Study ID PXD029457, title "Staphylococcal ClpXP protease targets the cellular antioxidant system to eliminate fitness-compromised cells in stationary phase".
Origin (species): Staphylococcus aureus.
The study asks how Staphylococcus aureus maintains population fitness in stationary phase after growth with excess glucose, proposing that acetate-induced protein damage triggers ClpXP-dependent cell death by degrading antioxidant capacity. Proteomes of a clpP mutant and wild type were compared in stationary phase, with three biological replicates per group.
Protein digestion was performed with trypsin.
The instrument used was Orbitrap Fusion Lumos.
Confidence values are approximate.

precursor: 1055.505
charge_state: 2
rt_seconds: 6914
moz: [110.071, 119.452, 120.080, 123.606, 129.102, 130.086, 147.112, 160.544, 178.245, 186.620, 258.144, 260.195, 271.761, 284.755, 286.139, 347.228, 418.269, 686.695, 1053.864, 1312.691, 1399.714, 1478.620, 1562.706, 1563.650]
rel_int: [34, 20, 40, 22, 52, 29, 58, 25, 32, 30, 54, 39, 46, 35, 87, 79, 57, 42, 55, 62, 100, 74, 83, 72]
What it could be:
1. DGIFDYSHDELGETIASIK: fairly high
Formula: C93H140N22O34 | Monoisotopic mass: 2108.9902 Da | Explained intensity: 62% | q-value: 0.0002 | Neutral mass: 2108.995 Da
Explained peaks: y1 = 147.112, y2 = 260.195, y3 = 347.228, y4 = 418.269, y12 = 1312.691, y13 = 1399.714, b3 = 286.139, b13 = 1478.620, y1-H2O = 129.102, y1-NH3 = 130.086, a3 = 258.144, immonium H = 110.071, immonium F = 120.080